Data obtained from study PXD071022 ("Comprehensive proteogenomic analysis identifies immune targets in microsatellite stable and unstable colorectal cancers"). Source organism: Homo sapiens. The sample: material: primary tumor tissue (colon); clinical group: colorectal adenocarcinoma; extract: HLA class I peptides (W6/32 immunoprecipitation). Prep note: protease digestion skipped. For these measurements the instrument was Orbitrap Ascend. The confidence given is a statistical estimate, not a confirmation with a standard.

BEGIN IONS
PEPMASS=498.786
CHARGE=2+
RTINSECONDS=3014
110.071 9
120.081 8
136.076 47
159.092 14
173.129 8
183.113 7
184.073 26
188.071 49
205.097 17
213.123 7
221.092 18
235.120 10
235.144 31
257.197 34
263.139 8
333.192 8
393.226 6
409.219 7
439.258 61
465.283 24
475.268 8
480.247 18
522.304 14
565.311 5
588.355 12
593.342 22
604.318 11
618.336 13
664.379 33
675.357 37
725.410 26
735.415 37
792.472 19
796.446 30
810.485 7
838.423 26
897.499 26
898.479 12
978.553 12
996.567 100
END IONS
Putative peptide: VTAHLAAKW 99%
PTMs: none
Molecular formula: C47H73N13O11
Cleavages seen: 8 of 8
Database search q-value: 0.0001
Protein: UDP-glucose:glycoprotein glucosyltransferase 2 (UGGT2, Q9NYU1)
Position in protein: 35-43
Observed mass: 995.557 Da
Annotated peaks: 996.567 [precursor] | 664.379 [b7] | 796.446 [y7] | 897.499 [y8] | 725.410 [y6] | 593.342 [b6] | 792.472 [b8] | 205.097 [y1] | 159.092 [imm W] | 522.304 [b5] | 588.355 [y5] | 110.071 [imm H] | 475.268 [y4] | 173.129 [a2] | 333.192 [y2] | 409.219 [b4] | 183.113 [b2-H2O] | 393.226 [int(AHLA)]